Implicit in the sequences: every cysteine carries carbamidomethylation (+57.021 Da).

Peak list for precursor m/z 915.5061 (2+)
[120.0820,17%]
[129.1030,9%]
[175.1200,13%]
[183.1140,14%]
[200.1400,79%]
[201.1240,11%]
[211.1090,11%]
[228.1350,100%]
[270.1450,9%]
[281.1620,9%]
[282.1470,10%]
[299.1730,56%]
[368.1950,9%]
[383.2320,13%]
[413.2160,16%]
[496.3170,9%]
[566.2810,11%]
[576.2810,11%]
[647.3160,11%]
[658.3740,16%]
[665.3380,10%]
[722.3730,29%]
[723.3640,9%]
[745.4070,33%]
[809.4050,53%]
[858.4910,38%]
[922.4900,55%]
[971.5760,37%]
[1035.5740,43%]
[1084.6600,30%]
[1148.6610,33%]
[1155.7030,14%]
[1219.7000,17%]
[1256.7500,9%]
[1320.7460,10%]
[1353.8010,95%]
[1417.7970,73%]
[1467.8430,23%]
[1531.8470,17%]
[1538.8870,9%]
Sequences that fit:
1. NLANPTALLLSGVMM(ox)LR | 50%
2. NLANPTALLLSGVM(ox)MLR | 50%
The peaks do not settle the modification site.
Precursor neutral mass: 1828.998 Da
Assignments (top candidate): 175.1200 = y1, 183.1140 = int(LS-H2O), 200.1400 = a2, 201.1240 = int(LS), 211.1090 = b2-NH3, 228.1350 = b2, 270.1450 = int(PTA), 281.1620 = b3-H2O, 282.1470 = b3-NH3, 299.1730 = b3, 383.2320 = int(PTAL), 413.2160 = b4, 496.3170 = int(PTALL), 566.2810 = y4, 658.3740 = y6-CH4SO, 722.3730 = y6, 745.4070 = y7-CH4SO, 809.4050 = y7, 858.4910 = y16++, 922.4900 = y8, 971.5760 = y9-CH4SO, 1035.5740 = y9, 1084.6600 = y10-CH4SO, 1148.6610 = y10, 1155.7030 = y11-CH4SO, 1219.7000 = y11, 1256.7500 = y12-CH4SO, 1320.7460 = y12, 1353.8010 = y13-CH4SO, 1417.7970 = y13, 1467.8430 = y14-CH4SO, 1531.8470 = y14, 1538.8870 = y15-CH4SO

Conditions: The sample comes from Arabidopsis thaliana. Soluble proteins from ground 6 DAS seedlings in HEPES buffer, short SDS-PAGE, in-gel trypsin digestion; nanoLC on a 40 cm C18 column, 60 min gradient, Q Exactive HF DDA (top 30). Proteins were proteolysed with trypsin.